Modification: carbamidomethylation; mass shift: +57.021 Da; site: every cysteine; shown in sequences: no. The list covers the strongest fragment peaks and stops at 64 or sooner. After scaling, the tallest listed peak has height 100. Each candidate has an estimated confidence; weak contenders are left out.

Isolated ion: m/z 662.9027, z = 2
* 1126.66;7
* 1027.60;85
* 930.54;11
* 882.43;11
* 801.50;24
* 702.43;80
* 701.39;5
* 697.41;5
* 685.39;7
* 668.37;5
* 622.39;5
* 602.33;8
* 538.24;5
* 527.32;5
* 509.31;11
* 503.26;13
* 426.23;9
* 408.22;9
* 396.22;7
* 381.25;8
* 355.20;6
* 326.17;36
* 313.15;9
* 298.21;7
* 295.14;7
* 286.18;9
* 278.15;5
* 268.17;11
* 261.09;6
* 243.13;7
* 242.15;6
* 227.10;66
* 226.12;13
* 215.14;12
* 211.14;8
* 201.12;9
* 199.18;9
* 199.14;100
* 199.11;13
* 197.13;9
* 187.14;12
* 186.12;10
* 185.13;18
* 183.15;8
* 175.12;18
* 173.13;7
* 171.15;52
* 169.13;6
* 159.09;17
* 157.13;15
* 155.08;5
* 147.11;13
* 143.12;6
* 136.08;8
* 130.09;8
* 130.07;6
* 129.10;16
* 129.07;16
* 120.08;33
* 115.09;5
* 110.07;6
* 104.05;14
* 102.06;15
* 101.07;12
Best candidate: VVVPEVPLGIFR
Certainty: near certain
Modified residues: none | Formula: C64H105N15O15 | Monoisotopic mass: 1323.7915 Da | Error: -0.5 ppm | Protein: Bromodomain and WD repeat-containing protein 1 (BRWD1, Q9NSI6) | Species: Homo sapiens | Measured neutral mass: 1323.791 Da | Order not shown by the fragments: P7-F11
Interpreted peaks:
* 1126.66;7 = y10
* 1027.60;85 = y9
* 930.54;11 = y8
* 882.43;11 = unassigned
* 801.50;24 = y7
* 702.43;80 = y6
* 701.39;5 = unassigned
* 697.41;5 = unassigned
* 685.39;7 = unassigned
* 668.37;5 = unassigned
* 622.39;5 = unassigned
* 602.33;8 = unassigned
* 538.24;5 = unassigned
* 527.32;5 = unassigned
* 509.31;11 = unassigned
* 503.26;13 = unassigned
* 426.23;9 = unassigned
* 408.22;9 = unassigned
* 396.22;7 = unassigned
* 381.25;8 = int PLGI
* 355.20;6 = unassigned
* 326.17;36 = int VPE
* 313.15;9 = unassigned
* 298.21;7 = b3
* 295.14;7 = unassigned
* 286.18;9 = unassigned
* 278.15;5 = unassigned
* 268.17;11 = int PLG
* 261.09;6 = unassigned
* 243.13;7 = unassigned
* 242.15;6 = unassigned
* 227.10;66 = int PE
* 226.12;13 = unassigned
* 215.14;12 = unassigned
* 211.14;8 = int PL
* 201.12;9 = unassigned
* 199.18;9 = unassigned
* 199.14;100 = b2
* 199.11;13 = unassigned
* 197.13;9 = int VP
* 187.14;12 = unassigned
* 186.12;10 = unassigned
* 185.13;18 = unassigned
* 183.15;8 = int PL-28
* 175.12;18 = y1
* 173.13;7 = unassigned
* 171.15;52 = a2
* 169.13;6 = int VP-28
* 159.09;17 = unassigned
* 157.13;15 = unassigned
* 155.08;5 = unassigned
* 147.11;13 = unassigned
* 143.12;6 = unassigned
* 136.08;8 = unassigned
* 130.09;8 = unassigned
* 130.07;6 = unassigned
* 129.10;16 = unassigned
* 129.07;16 = unassigned
* 120.08;33 = imm(F)
* 115.09;5 = unassigned
* 110.07;6 = unassigned
* 104.05;14 = unassigned
* 102.06;15 = imm(E)
* 101.07;12 = unassigned

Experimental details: Source organism: Homo sapiens. Conditions of this sample: material: cell line; strain: JHOS4. Digestion was done with trypsin. The method of fragmentation was HCD.